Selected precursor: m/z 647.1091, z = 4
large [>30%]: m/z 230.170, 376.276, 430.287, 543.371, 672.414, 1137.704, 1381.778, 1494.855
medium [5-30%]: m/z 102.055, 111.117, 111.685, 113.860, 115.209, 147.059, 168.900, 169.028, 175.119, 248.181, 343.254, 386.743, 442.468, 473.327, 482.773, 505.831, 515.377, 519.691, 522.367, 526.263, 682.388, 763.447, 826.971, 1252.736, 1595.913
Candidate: (+229.16)-ISIEM(+15.99)NGTLEDQLNHLK(+229.16)R (very strong, 99%)
Mods: a TMT 6/10/11-plex tag on the N-terminus, oxidation on M5 and a TMT 6/10/11-plex tag on K17; Calculated monoisotopic mass: 2584.4049 Da; Error: +0.9 ppm; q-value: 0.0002; Protein: Actinin alpha 4 (ACTN4, A0A8C0N6D7); Measured neutral mass: 2584.407 Da
Ions assigned:
102.055: immonium E
175.119: y1
230.170: intact tag
343.254: b1
430.287: b2
515.377: a3
543.371: b3
672.414: b4
682.388: y9-H2O²⁺
826.971: y12²⁺
1137.704: y7
1252.736: y8
1381.778: y9
1494.855: y10
1595.913: y11

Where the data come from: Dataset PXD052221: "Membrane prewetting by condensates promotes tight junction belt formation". Sample organism: Canis lupus familiaris. The sample: strain: MDCK-II. Proteolysis was carried out with trypsin. These spectra were measured on Orbitrap Fusion Lumos.